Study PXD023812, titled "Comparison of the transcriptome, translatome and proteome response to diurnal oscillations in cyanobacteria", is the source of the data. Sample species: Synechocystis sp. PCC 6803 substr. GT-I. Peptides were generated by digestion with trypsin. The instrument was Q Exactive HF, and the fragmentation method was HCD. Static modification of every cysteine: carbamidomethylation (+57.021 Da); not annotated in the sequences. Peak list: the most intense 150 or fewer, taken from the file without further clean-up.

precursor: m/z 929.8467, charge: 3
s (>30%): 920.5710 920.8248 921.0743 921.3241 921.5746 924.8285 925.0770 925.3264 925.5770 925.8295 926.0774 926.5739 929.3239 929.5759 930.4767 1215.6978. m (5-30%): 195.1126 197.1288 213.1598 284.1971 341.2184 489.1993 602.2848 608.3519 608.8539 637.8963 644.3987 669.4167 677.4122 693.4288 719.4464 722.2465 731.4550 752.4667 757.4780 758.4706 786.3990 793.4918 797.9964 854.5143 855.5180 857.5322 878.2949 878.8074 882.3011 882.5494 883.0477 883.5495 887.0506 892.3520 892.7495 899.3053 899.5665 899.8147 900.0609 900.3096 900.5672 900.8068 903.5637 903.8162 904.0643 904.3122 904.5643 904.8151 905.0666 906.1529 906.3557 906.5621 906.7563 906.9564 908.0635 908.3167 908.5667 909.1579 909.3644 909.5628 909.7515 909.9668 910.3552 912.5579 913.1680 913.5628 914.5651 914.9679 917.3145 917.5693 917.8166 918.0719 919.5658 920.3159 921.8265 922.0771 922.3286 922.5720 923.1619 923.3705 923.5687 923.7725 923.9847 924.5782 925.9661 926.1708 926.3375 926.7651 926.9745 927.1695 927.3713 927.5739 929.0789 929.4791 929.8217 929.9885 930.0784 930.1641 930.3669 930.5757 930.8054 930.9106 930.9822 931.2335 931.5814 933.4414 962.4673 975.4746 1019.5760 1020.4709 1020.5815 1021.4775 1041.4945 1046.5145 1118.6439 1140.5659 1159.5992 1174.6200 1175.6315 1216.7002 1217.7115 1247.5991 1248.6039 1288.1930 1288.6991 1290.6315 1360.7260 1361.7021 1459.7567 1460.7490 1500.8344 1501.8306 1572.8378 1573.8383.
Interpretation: LVAGVSPGHGGELIGDLPVFDLVDLAVK (prob. 0.90)
Modified residues: none | Explained intensity: 11% | Species: Synechocystis sp. | Order not shown by the fragments: L1-V2, V5-L13, G15-D16, F20-D21, V23-K28
Identified fragments:
* 1215.6978 = y11
* 1216.7002 = y11 isotope
* 1019.5760 = y9
* 1459.7567 = b16
* 213.1598 = b2
* 1174.6200 = b13
* 1572.8378 = b17
* 608.3519 = y11(2+)
* 1217.7115 = y11 2nd isotope
* 1288.6991 = y26(2+) isotope
* 1020.5815 = y9 isotope
* 608.8539 = y11(2+) isotope
* 1175.6315 = b13 isotope
* 1500.8344 = y14
* 1460.7490 = b16 isotope
* 341.2184 = b4
* 1573.8383 = b17 isotope
* 757.4780 = y7
* 1288.1930 = y26(2+)
* 1118.6439 = y10
* 644.3987 = y6
* 1501.8306 = y14 isotope
* 284.1971 = b3